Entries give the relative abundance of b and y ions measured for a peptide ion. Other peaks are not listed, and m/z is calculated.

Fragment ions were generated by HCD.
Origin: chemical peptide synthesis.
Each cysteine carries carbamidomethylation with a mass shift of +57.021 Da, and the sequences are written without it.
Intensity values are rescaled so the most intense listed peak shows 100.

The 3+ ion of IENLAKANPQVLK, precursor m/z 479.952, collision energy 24
147.113 ... 5.40 = y1
243.134 ... 26.86 = b2
260.197 ... 3.77 = y2
292.692 ... 3.73 = y5++
357.177 ... 5.74 = b3
359.265 ... 1.04 = y3
427.740 ... 1.04 = b8++
449.279 ... 3.36 = y8++
470.261 ... 0.73 = b4
484.798 ... 15.23 = y9++
540.296 ... 0.69 = b10++
541.340 ... 11.44 = y10++
584.377 ... 7.43 = y5
598.362 ... 100.00 = y11++
662.883 ... 65.04 = y12++
698.420 ... 3.11 = y6
769.457 ... 7.17 = y7
897.552 ... 5.44 = y8
968.589 ... 3.35 = y9

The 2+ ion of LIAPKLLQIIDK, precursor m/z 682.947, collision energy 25
147.113 ... 9.37 = y1
227.175 ... 36.74 = b2
262.140 ... 18.70 = y2
298.213 ... 15.91 = b3
375.224 ... 8.64 = y3
395.265 ... 0.56 = b4
439.297 ... 2.39 = b8++
485.818 ... 4.59 = y8++
488.308 ... 3.53 = y4
495.839 ... 2.70 = b9++
523.360 ... 2.05 = b5
534.345 ... 82.23 = y9++
552.381 ... 0.96 = b10++
569.863 ... 100.00 = y10++
609.895 ... 0.68 = b11++
616.366 ... 3.98 = y5
626.405 ... 11.08 = y11++
636.444 ... 3.81 = b6
729.451 ... 8.18 = y6
749.528 ... 3.37 = b7
842.535 ... 9.04 = y7
877.587 ... 6.92 = b8
970.630 ... 3.81 = y8
990.671 ... 8.47 = b9
1067.682 ... 42.41 = y9
1103.755 ... 7.98 = b10
1138.719 ... 21.31 = y10
1218.782 ... 8.28 = b11
1251.803 ... 0.89 = y11

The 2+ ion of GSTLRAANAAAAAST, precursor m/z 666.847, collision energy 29
120.066 ... 6.40 = y1
207.098 ... 26.39 = y2
278.135 ... 5.72 = y3
349.172 ... 4.21 = y4
386.209 ... 2.06 = b8++
420.209 ... 2.78 = y5
421.728 ... 18.49 = b9++
457.246 ... 67.63 = b10++
492.765 ... 100.00 = b11++
515.294 ... 6.19 = b5
528.283 ... 44.97 = b12++
563.802 ... 7.40 = b13++
586.331 ... 4.12 = b6
607.318 ... 6.68 = b14++
657.368 ... 9.80 = b7
771.411 ... 8.11 = b8
842.448 ... 15.60 = b9
913.485 ... 33.40 = b10
984.522 ... 43.65 = b11
1055.559 ... 38.55 = b12
1126.596 ... 28.32 = b13

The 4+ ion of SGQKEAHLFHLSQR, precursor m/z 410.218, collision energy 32
145.061 ... 14.93 = b2
175.119 ... 42.09 = y1
252.150 ... 6.36 = y4++
273.119 ... 2.15 = b3
303.178 ... 13.83 = y2
320.680 ... 35.42 = y5++
346.526 ... 8.56 = y8+++
369.680 ... 16.05 = b7++
379.193 ... 2.14 = b10+++
390.210 ... 100.00 = y3
394.214 ... 11.24 = y6++
401.214 ... 5.70 = b4
413.219 ... 8.26 = y10+++
426.222 ... 10.79 = b8++
450.756 ... 10.68 = y7++
455.918 ... 4.97 = y11+++
499.756 ... 3.38 = b9++
503.294 ... 55.22 = y4
519.286 ... 16.28 = y8++
530.257 ... 7.56 = b5
554.804 ... 10.64 = y9++
568.286 ... 5.65 = b10++
601.294 ... 4.57 = b6
619.325 ... 7.50 = y10++
640.353 ... 25.32 = y5
683.373 ... 6.13 = y11++
738.353 ... 5.02 = b7
787.421 ... 18.40 = y6

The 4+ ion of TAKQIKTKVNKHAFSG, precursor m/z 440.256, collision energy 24
163.071 ... 40.80 = y2
173.092 ... 10.69 = b2
301.187 ... 1.45 = b3
310.140 ... 4.90 = y3
335.716 ... 1.94 = b6++
406.231 ... 1.24 = y11+++
414.263 ... 6.05 = b11+++
429.246 ... 41.06 = b4
430.225 ... 2.74 = y8++
450.287 ... 2.24 = b8++
459.949 ... 7.09 = b12+++
483.628 ... 17.86 = b13+++
486.612 ... 2.00 = y13+++
529.311 ... 62.89 = y14+++
532.651 ... 100.00 = b14+++
542.330 ... 4.75 = b5
544.796 ... 11.17 = y10++
552.990 ... 43.38 = y15+++
561.662 ... 24.04 = b15+++
608.844 ... 4.37 = y11++
620.890 ... 2.03 = b11++
665.385 ... 2.91 = y12++
729.415 ... 2.24 = y13++

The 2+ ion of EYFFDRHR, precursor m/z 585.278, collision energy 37
175.119 ... 100.00 = y1
292.157 ... 4.05 = y4++
293.113 ... 28.56 = b2
312.178 ... 25.68 = y2
365.691 ... 4.03 = y5++
439.225 ... 15.42 = y6++
440.182 ... 4.54 = b3
468.279 ... 9.30 = y3
520.757 ... 17.91 = y7++
730.374 ... 6.20 = y5
858.378 ... 17.93 = b6
877.443 ... 3.42 = y6
995.437 ... 11.02 = b7

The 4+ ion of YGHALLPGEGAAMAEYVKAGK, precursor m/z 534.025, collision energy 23
147.113 ... 1.11 = y1
204.134 ... 0.66 = y2
221.092 ... 0.34 = b2
275.171 ... 0.85 = y3
328.182 ... 1.77 = b6++
333.203 ... 0.66 = y6++
376.708 ... 2.87 = b7++
380.202 ... 0.78 = y11+++
397.724 ... 0.39 = y7++
399.210 ... 1.40 = y12+++
403.266 ... 1.26 = y4
405.219 ... 1.97 = b8++
429.188 ... 0.90 = b4
433.243 ... 3.65 = y8++
442.224 ... 0.49 = y13+++
469.740 ... 5.05 = b9++
493.582 ... 42.55 = y15+++
498.251 ... 3.87 = b10++
498.763 ... 7.87 = y9++
502.335 ... 0.77 = y5
531.276 ... 1.35 = y16+++
534.281 ... 100.00 = y10++
542.272 ... 6.81 = b5
569.288 ... 0.95 = b12++
569.800 ... 3.78 = y11++
598.311 ... 18.25 = y12++
638.336 ... 0.98 = y19+++
655.356 ... 23.72 = b6
662.832 ... 3.52 = y13++
665.398 ... 2.20 = y6
691.343 ... 10.41 = y14++
739.869 ... 11.31 = y15++
752.409 ... 1.07 = b7
794.441 ... 1.78 = y7
796.411 ... 0.48 = y16++
809.430 ... 2.22 = b8
865.478 ... 2.29 = y8
938.473 ... 0.85 = b9
995.495 ... 0.98 = b10
996.518 ... 1.00 = y9
1067.555 ... 0.59 = y10

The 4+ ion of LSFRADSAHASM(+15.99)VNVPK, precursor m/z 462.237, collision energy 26
147.113 ... 7.37 = y1
201.123 ... 6.96 = b2
244.166 ... 19.90 = y2
343.234 ... 1.83 = y3
381.856 ... 2.83 = b11+++
386.197 ... 1.28 = y11+++
430.868 ... 1.36 = b12+++
431.229 ... 0.83 = y8++
493.246 ... 1.21 = b9++
499.758 ... 2.37 = y9++
500.253 ... 1.84 = y14+++
501.905 ... 0.78 = b14+++
528.765 ... 0.85 = b10++
549.275 ... 30.59 = y15+++
556.345 ... 0.89 = y5
572.281 ... 11.72 = b11++
578.286 ... 100.00 = y16+++
578.793 ... 1.91 = y11++
636.306 ... 1.62 = y12++
645.798 ... 5.10 = b12++
695.333 ... 1.53 = b13++
703.381 ... 0.78 = y6
752.354 ... 2.92 = b14++
790.413 ... 4.76 = y7
848.426 ... 0.64 = b8
861.450 ... 4.07 = y8

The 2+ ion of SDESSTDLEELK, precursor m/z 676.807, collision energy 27
147.113 ... 16.04 = y1
203.066 ... 100.00 = b2
260.197 ... 17.29 = y2
332.109 ... 54.10 = b3
389.239 ... 17.64 = y3
419.141 ... 19.67 = b4
424.224 ... 1.53 = y7++
467.740 ... 2.07 = y8++
506.173 ... 3.43 = b5
511.256 ... 1.54 = y9++
518.282 ... 23.18 = y4
575.777 ... 4.18 = y10++
607.221 ... 1.08 = b6
631.366 ... 23.03 = y5
722.247 ... 3.02 = b7
746.393 ... 32.13 = y6
835.332 ... 1.76 = b8
847.441 ... 50.88 = y7
934.473 ... 76.03 = y8
964.374 ... 1.84 = b9
1021.505 ... 94.29 = y9
1093.417 ... 1.76 = b10
1150.547 ... 29.39 = y10
1206.501 ... 1.20 = b11
1265.574 ... 1.94 = y11

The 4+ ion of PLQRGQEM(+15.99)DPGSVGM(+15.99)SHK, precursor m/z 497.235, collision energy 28
147.113 ... 9.72 = y1
211.144 ... 8.89 = b2
259.623 ... 1.69 = y4++
284.172 ... 1.91 = y2
288.134 ... 13.15 = y5++
337.668 ... 18.85 = y6++
339.203 ... 2.00 = b3
340.696 ... 2.05 = b6++
371.204 ... 5.23 = y3
381.184 ... 11.93 = y7++
405.217 ... 4.34 = b7++
409.695 ... 1.28 = y8++
458.221 ... 45.61 = y9++
478.735 ... 6.54 = b8++
518.239 ... 7.55 = y4
536.248 ... 100.00 = b9++
549.912 ... 1.89 = y15+++
575.261 ... 75.54 = y5
589.252 ... 19.67 = y11++
592.598 ... 17.35 = y16+++
613.285 ... 31.59 = b11++
613.942 ... 3.00 = b17+++
630.293 ... 18.01 = y17+++
656.801 ... 29.57 = b12++
674.329 ... 18.99 = y6
680.384 ... 2.27 = b6
746.314 ... 1.77 = y14++
761.361 ... 10.85 = y7
809.426 ... 1.83 = b7
818.383 ... 5.84 = y8
915.435 ... 4.11 = y9
956.462 ... 2.21 = b8
1071.489 ... 4.66 = b9